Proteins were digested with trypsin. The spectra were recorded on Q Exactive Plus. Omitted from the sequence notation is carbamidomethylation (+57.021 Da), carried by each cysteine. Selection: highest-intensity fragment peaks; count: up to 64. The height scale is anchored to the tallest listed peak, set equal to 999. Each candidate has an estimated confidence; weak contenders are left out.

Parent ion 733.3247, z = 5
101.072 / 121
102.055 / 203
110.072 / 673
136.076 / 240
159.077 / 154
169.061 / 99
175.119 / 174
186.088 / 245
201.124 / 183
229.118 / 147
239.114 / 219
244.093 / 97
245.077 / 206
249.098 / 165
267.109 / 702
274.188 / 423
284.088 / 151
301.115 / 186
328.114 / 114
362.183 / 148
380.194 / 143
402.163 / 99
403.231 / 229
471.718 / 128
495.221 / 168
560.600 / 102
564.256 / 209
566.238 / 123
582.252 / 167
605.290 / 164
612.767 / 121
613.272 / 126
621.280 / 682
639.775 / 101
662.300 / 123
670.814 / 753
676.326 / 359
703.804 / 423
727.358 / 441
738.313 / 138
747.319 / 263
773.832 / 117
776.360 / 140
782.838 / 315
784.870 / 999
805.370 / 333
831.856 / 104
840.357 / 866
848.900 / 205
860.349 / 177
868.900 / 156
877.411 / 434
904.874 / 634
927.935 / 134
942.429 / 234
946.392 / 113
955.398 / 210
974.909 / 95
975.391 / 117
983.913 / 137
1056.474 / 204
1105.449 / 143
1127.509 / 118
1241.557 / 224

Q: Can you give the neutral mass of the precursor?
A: 3661.587 Da, which is the difference m/z − 1.00728 multiplied by 5.

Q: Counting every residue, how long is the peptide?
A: Residues: 32.

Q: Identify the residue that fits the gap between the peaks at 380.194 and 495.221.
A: The observed gap, 115.027, agrees with the residue mass of aspartate (D), 115.027.

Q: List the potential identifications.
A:
1. HEIDSYDDRFQSADETGQDLVNANHEASDEVR - firm, 99%

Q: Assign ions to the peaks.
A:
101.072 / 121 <imm. Q>
102.055 / 203 <imm. E>
110.072 / 673 <imm. H>
136.076 / 240 <imm. Y>
159.077 / 154 <int(SA)>
169.061 / 99 <unassigned>
175.119 / 174 <y1>
186.088 / 245 <int(GQ)>
201.124 / 183 <int(ID-CO)>
229.118 / 147 <int(ID)>
239.114 / 219 <a2>
244.093 / 97 <int(QD)>
245.077 / 206 <int(DE)>
249.098 / 165 <b2-H2O>
267.109 / 702 <b2>
274.188 / 423 <y2>
284.088 / 151 <unassigned>
301.115 / 186 <int(GQD)>
328.114 / 114 <unassigned>
362.183 / 148 <b3-H2O>
380.194 / 143 <b3>
402.163 / 99 <int(QSAD)>
403.231 / 229 <y3>
471.718 / 128 <y8²⁺>
495.221 / 168 <b4>
560.600 / 102 <unassigned>
564.256 / 209 <y10²⁺>
566.238 / 123 <b9²⁺>
582.252 / 167 <b5>
605.290 / 164 <y5>
612.767 / 121 <y11-NH3²⁺>
613.272 / 126 <y11-NH3²⁺ 13C>
621.280 / 682 <y11²⁺>
639.775 / 101 <b10²⁺>
662.300 / 123 <y12-NH3²⁺>
670.814 / 753 <y12²⁺>
676.326 / 359 <y6>
703.804 / 423 <b11²⁺>
727.358 / 441 <y13²⁺>
738.313 / 138 <b12-H2O²⁺>
747.319 / 263 <b12²⁺>
773.832 / 117 <b13-H2O²⁺>
776.360 / 140 <y14-NH3²⁺>
782.838 / 315 <b13²⁺>
784.870 / 999 <y14²⁺>
805.370 / 333 <y7>
831.856 / 104 <unassigned>
840.357 / 866 <b14²⁺>
848.900 / 205 <y15²⁺>
860.349 / 177 <b7>
868.900 / 156 <y16-NH3²⁺>
877.411 / 434 <y16²⁺>
904.874 / 634 <b15²⁺>
927.935 / 134 <y17²⁺>
942.429 / 234 <y8>
946.392 / 113 <b16-H2O²⁺>
955.398 / 210 <b16²⁺>
974.909 / 95 <b17-H2O²⁺>
975.391 / 117 <b17-NH3²⁺>
983.913 / 137 <b17²⁺>
1056.474 / 204 <y9>
1105.449 / 143 <b19²⁺>
1127.509 / 118 <y10>
1241.557 / 224 <y11>

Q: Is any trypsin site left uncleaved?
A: After R9; 1 in total.